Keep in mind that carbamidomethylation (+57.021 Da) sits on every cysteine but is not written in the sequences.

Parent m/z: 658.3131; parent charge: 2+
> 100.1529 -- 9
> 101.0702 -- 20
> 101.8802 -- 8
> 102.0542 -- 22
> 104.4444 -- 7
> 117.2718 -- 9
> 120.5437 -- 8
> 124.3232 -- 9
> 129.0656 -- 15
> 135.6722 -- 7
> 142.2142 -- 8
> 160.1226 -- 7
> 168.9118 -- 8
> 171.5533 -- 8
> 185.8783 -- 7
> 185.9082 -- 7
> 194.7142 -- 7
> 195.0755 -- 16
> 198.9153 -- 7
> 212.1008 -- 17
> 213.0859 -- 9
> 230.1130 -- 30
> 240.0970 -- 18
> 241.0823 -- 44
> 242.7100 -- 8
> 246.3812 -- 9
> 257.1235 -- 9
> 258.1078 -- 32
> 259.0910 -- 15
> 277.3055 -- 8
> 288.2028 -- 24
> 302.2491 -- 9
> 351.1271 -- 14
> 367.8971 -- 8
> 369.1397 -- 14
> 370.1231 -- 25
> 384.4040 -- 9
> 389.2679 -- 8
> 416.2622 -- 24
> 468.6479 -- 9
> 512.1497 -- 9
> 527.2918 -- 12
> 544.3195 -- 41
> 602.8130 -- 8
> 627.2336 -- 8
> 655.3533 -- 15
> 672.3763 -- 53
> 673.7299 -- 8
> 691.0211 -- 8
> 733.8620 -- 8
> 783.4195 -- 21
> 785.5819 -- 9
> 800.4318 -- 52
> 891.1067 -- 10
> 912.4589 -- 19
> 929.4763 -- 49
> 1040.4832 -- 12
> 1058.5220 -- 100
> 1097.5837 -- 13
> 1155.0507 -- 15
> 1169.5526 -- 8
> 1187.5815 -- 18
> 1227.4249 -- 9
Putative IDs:
1. QEEEQQQQRL, 99%
Mods: none
Elemental formula: C52H86N18O22
Theoretical neutral mass: 1314.6164 Da
Explained intensity: 65%
Bonds covered: 8 of 9
Protein match: Trichohyalin (TCHH, Q07283)
Taxon: Homo sapiens
Peak labels:
| m/z | ion |
|---|---|
| 101.0702 | a1 |
| 102.0542 | imm(E) |
| 230.1130 | a2 |
| 240.0970 | b2-H2O |
| 241.0823 | b2-NH3 |
| 257.1235 | int. QQ |
| 258.1078 | b2 |
| 259.0910 | int. EE |
| 288.2028 | y2 |
| 369.1397 | b3-H2O |
| 370.1231 | b3-NH3 |
| 416.2622 | y3 |
| 527.2918 | y4-NH3 |
| 544.3195 | y4 |
| 627.2336 | b5-NH3 |
| 655.3533 | y5-NH3 |
| 672.3763 | y5 |
| 783.4195 | y6-NH3 |
| 800.4318 | y6 |
| 912.4589 | y7-NH3 |
| 929.4763 | y7 |
| 1058.5220 | y8 |
| 1169.5526 | y9-H2O |
| 1187.5815 | y9 |

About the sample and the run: The sample was prepared from Homo sapiens. The data were collected using HCD fragmentation.